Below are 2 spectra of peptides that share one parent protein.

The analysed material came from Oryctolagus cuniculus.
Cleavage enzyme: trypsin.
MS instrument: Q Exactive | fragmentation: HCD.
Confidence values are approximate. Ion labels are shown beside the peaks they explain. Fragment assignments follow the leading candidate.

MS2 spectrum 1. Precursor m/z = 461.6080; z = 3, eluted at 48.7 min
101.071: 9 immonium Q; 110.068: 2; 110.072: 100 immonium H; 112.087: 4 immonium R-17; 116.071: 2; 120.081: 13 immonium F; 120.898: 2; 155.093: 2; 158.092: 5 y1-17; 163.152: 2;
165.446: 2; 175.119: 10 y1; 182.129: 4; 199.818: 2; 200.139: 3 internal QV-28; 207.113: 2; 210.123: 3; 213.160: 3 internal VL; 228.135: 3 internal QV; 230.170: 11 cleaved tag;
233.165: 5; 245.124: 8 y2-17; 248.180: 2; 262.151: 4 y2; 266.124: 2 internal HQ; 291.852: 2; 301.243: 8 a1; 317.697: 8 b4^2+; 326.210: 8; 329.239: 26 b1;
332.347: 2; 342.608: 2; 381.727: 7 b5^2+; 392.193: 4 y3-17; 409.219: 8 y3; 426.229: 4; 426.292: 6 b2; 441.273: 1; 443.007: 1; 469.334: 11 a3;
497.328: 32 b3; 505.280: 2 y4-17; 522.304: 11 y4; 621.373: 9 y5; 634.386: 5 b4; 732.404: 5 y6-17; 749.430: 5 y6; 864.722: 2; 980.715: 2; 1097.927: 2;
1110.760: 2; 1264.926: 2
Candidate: [+229.1629]-VPAHQVLFSR - 99%

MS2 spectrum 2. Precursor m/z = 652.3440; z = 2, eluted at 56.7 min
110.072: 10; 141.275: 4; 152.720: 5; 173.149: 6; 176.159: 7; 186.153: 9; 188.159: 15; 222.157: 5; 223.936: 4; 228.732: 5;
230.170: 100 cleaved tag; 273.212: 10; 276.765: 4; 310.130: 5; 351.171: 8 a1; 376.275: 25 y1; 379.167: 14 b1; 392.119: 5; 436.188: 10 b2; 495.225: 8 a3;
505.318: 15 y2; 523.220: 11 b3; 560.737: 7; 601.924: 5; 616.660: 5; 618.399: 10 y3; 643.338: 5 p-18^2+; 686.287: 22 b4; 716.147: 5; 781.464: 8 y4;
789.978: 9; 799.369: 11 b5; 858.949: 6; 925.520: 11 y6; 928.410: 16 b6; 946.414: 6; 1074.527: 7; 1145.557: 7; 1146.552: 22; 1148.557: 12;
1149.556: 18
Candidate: [+229.1629]-C[+45.9877]GSYLEK[+229.1629] - 99%

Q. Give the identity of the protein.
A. Dysferlin (DYSF, G1U436).